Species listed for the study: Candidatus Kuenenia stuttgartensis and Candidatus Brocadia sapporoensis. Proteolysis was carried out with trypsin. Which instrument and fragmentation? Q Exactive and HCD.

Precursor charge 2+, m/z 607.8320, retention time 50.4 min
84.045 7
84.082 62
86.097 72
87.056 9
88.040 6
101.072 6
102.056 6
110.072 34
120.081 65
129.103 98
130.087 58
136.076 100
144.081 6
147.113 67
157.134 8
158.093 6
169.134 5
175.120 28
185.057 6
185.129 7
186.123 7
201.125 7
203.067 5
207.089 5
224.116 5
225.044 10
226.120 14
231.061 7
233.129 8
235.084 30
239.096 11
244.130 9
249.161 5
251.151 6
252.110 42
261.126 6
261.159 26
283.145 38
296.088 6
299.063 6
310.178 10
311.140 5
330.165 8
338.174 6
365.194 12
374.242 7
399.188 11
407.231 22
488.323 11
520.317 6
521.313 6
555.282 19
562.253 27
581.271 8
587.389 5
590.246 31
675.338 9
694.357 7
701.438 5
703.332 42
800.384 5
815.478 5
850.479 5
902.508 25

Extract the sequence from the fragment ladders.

With a charge of 2+, the precursor at m/z 607.8320 amounts to 1213.649 Da as a neutral molecule.

y ladder (C-terminus first), start = water + proton (19.018):
y1 147.113: +128.095 = K
y2 261.159: +114.046 = N
y3 374.242: +113.083 = L/I
y4 521.313: +147.071 = F
y? 850.479: +329.166 = residues not identified by this step
From the final y ion to the whole peptide (MH+): 364.18 = residues not identified by this step

We read the b series from the N-terminus, starting from a proton (1.007):
b2 252.110: +251.103 = a gap (could be H + N, in either order)
b3 365.194: +113.084 = L/I
b5 581.271: +216.077 = a gap (could be D + T, or E + S, in either order)
b6 694.357: +113.086 = L/I

Together the steps give [251.103 Da]L[216.077 Da]LFLNK, with each open stretch written as its mass. Any L could be I.

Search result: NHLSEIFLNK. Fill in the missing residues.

Gap 251.103 -> NH (251.102)
Gap 216.077 -> SE (216.075)
Whole peptide: calculated 1213.646 Da, measured 1213.649.

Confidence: near certain
What each peak is: 147.113 [y1], 261.159 [y2], 374.242 [y3], 521.313 [y4], 850.479 [y7], 252.110 [b2], 365.194 [b3], 581.271 [b5], 694.357 [b6], 129.103 [y1-H2O], 130.087 [y1-NH3], 244.130 [y2-NH3], 235.084 [b2-NH3], 87.056 [a1], 224.116 [a2], 330.165 [internal LSE], 84.045 [Imm-E-H2O], 84.082 [Imm-K-NH3], 86.097 [Imm-L/I], 102.056 [Imm-E], 110.072 [Imm-H], 120.081 [Imm-F]